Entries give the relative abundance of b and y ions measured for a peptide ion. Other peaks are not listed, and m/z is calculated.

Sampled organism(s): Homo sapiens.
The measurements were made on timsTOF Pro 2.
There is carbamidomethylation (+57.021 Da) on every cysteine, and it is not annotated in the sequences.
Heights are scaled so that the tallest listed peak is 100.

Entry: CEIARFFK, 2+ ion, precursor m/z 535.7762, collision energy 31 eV
290.081/66 b(2)
294.181/58 y(2)
403.165/31 b(3)
441.250/19 y(3)
597.351/35 y(4)
630.303/52 b(5)
668.388/99 y(5)
777.371/35 b(6)
781.472/100 y(6)
910.515/35 y(7)
924.440/20 b(7)

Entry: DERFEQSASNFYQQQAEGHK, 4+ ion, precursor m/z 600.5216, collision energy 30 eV
339.148/49 b(5)²⁺
401.178/22 b(3)
463.228/80 y(8)²⁺
541.273/78 y(5)
544.760/69 y(9)²⁺
548.246/51 b(4)
618.294/58 y(10)²⁺
656.284/28 b(11)²⁺
669.331/100 y(6)
675.315/89 y(11)²⁺
677.289/61 b(5)
718.831/77 y(12)²⁺
797.390/14 y(7)
797.866/87 y(14)²⁺
805.348/17 b(6)
892.380/57 b(7)
925.449/56 y(8)
963.417/57 b(8)
965.422/22 b(16)²⁺
1050.449/42 b(9)
1088.512/37 y(9)
1235.580/6 y(10)
1436.655/15 y(12)

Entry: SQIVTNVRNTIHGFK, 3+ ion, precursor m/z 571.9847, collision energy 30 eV
294.181/20 y(2)
329.182/19 b(3)
488.262/26 y(4)
529.298/24 b(5)
536.307/22 y(9)²⁺
557.304/24 b(10)²⁺
593.328/23 y(10)²⁺
643.852/66 y(11)²⁺
682.376/41 b(12)²⁺
693.386/67 y(12)²⁺
749.928/100 y(13)²⁺
898.510/12 b(8)
1113.601/10 b(10)

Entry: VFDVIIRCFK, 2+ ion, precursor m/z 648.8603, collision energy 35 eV
247.144/51 b(2)
362.171/86 b(3)
454.212/34 y(3)
461.239/41 b(4)
574.324/66 b(5)
610.313/38 y(4)
723.397/100 y(5)
836.481/58 y(6)
843.509/14 b(7)
935.549/49 y(7)
1003.539/40 b(8)
1050.576/71 y(8)
1150.608/23 b(9)
1197.645/33 y(9)